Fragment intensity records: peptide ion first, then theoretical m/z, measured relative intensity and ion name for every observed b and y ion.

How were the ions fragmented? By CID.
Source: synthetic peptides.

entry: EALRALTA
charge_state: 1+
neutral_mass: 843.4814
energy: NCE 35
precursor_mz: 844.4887
mzs: [314.171,470.272,531.325,541.309,644.409,654.393,715.446,755.441]
intensities: [0.030,0.530,0.100,0.140,0.100,0.230,1.000,0.570]
ion: ["b3","b4","y5","b5","y6","b6","y7","b7"]

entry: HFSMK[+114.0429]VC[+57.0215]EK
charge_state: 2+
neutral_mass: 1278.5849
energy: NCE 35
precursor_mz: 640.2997
mzs: [268.131,276.155,285.135,372.167,373.176,389.200,436.186,454.720,498.236,503.207,535.254,567.247,571.770,745.345,777.392,844.413,908.433,995.465,1004.444,1133.487,1142.533]
intensities: [0.020,0.030,0.560,0.030,0.020,0.030,0.150,0.070,0.020,0.050,0.130,0.040,0.240,0.090,0.120,0.160,0.140,1.000,0.090,0.120,0.260]
ion: ["y4++","y2","b2","b3","b5++","y5++","y3","y6++","y7++","b4","y4","b8++","y8++","b5","y5","b6","y6","y7","b7","b8","y8"]

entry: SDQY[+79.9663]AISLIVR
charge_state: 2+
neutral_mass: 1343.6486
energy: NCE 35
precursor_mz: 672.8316
mzs: [274.187,331.125,387.271,500.355,571.802,574.154,587.388,629.316,645.192,700.472,758.276,771.509,845.308,958.392,1014.538,1071.476,1142.597,1170.544]
intensities: [0.260,0.030,0.500,0.230,0.570,0.200,1.000,0.320,0.380,0.310,0.480,0.340,0.080,0.220,0.220,0.290,0.020,0.230]
ion: ["y2","b3","y3","y4","y9++","b4","y5","y10++","b5","y6","b6","y7","b7","b8","y8","b9","y9","b10"]

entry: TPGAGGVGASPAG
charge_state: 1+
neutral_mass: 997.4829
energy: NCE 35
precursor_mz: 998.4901
mzs: [331.161,384.188,441.209,459.220,540.278,558.288,597.299,615.310,668.336,672.331,755.368,800.390,852.421,897.442,923.458]
intensities: [0.020,0.020,0.020,0.020,0.230,0.100,0.060,0.110,0.230,0.150,1.000,0.420,0.290,0.140,0.890]
ion: ["y4","b5","b6","y6","b7","y7","b8","y8","b9","y9","b10","y11","b11","y12","b12"]

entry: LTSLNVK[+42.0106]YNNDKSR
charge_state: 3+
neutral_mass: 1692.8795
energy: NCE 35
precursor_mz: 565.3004
mzs: [215.139,367.183,390.246,415.255,448.715,529.298,533.767,583.302,619.316,640.323,696.865,733.359,740.381,790.905]
intensities: [0.060,0.010,0.010,0.010,0.030,0.010,0.070,0.060,0.010,0.130,0.080,0.330,1.000,0.160]
ion: ["b2","y6++","y3","b4","y7++","b5","y8++","y9++","y5","y10++","y11++","y6","y12++","y13++"]

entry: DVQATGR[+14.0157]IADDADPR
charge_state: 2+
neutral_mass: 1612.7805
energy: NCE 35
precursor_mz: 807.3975
mzs: [272.172,458.236,515.246,573.263,700.350,742.384,749.884,759.327,926.505,1041.532,1042.528,1156.559,1227.596,1342.623]
intensities: [0.430,0.060,0.010,0.150,0.010,0.010,0.130,0.010,0.020,0.260,0.070,0.200,0.040,1.000]
ion: ["y2","y4","b5","y5","y13++","b7","y14++","y7","b9","b10","y9","b11","b12","b13"]

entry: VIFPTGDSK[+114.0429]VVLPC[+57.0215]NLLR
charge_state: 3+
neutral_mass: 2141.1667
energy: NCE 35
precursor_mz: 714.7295
mzs: [213.160,360.228,386.710,443.252,492.787,515.330,530.277,542.321,558.329,579.811,615.350,629.346,663.390,675.361,685.888,706.906,730.377,764.419,772.413,792.930,814.429,817.409,843.454,871.451,885.497,891.980,927.993,965.514,984.566,1022.056,1158.615,1257.684,1370.768]
intensities: [0.086,0.171,0.314,0.143,0.029,0.057,0.057,0.057,0.057,0.229,0.143,0.229,0.086,0.086,0.571,0.086,0.086,0.057,0.857,0.086,0.057,0.029,0.086,0.057,0.257,0.771,0.029,1.000,0.114,0.029,0.057,0.029,0.029]
ion: ["b2","b3","y6++","y7++","y8++","y4","b9++","y9++","b5","b10++","b6","b11++","y10++","y5","b12++","y11++","b7","y12++","y6","y13++","b14++","b8","y14++","b15++","y7","y15++","b16++","y16++","y8","y17++","b10","b11","b12"]